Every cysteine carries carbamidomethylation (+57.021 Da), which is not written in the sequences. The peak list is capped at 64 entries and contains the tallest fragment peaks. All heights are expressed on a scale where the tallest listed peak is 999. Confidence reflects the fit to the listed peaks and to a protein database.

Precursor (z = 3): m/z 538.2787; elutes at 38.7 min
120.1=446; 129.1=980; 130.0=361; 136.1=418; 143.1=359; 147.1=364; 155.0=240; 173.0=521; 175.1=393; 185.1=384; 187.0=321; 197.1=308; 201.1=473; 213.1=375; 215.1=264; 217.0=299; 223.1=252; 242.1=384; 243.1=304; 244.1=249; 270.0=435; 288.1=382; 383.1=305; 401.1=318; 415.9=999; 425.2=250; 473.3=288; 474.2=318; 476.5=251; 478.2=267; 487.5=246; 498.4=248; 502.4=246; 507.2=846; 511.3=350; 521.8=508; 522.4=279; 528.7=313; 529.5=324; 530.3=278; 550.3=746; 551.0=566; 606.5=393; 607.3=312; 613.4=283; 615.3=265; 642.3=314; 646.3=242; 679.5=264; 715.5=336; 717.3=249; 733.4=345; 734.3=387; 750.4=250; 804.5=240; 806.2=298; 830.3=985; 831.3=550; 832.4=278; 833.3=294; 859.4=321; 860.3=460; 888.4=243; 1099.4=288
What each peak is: 173.0 a2 | 175.1 y1 | 201.1 b2 | 383.1 b8-H2O²⁺ or b4-H2O | 401.1 b4 | 415.9 y7²⁺ | 473.3 y8²⁺ | 521.8 y9²⁺ | 550.3 y10²⁺ | 606.5 b12²⁺ | 642.3 y12²⁺ | 646.3 y5 | 733.4 y6 | 750.4 y14²⁺ | 830.3 y7 | 831.3 y7 13C | 1099.4 y10
Proposed peptide: LSEALGPDPSDEKVR
Reliability: confident
Calculated mass: 1611.8104 Da
Error: +2.4 ppm
Intensity explained: 33%
Cleavages seen: 12 of 14
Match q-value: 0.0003
From protein: Citrate synthase (A0A913X6D9)
Position in protein: 323-337
Taxon: Exaiptasia diaphana
Order taken from the database: D11-E12, K13-V14

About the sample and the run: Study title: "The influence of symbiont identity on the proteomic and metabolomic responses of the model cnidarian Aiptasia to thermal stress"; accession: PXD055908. The sample was taken from Exaiptasia diaphana. Experimental condition: material: host tissue fraction (symbionts removed). Proteolytic enzyme: trypsin. For these measurements the instrument was Orbitrap Fusion Lumos and fragmentation was done by HCD. Fragment m/z values are accurate only to about 0.5.